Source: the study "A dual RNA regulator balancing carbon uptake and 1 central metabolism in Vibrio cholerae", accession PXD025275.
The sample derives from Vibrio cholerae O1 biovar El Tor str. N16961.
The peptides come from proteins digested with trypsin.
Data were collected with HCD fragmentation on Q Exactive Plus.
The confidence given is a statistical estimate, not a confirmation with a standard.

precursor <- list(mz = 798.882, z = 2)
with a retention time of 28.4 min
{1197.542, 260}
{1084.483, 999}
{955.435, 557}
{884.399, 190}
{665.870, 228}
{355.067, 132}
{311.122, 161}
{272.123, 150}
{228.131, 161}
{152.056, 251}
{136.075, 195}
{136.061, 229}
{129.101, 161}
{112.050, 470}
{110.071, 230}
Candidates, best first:
1. GDVQIEAGESSVSYR [strong]
Chemical formula: C66H105N19O27
Calculated mass: 1595.7427 Da
Matched intensity: 48%
Bonds covered: 4 of 14
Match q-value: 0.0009
Source protein: Flagellar assembly protein FliH (VC_2131, Q9KQ70)
Neutral mass: 1595.749 Da
Fragment matches: 136.075: Y immonium; 272.123: b3; 884.399: y8; 955.435: y9; 1084.483: y10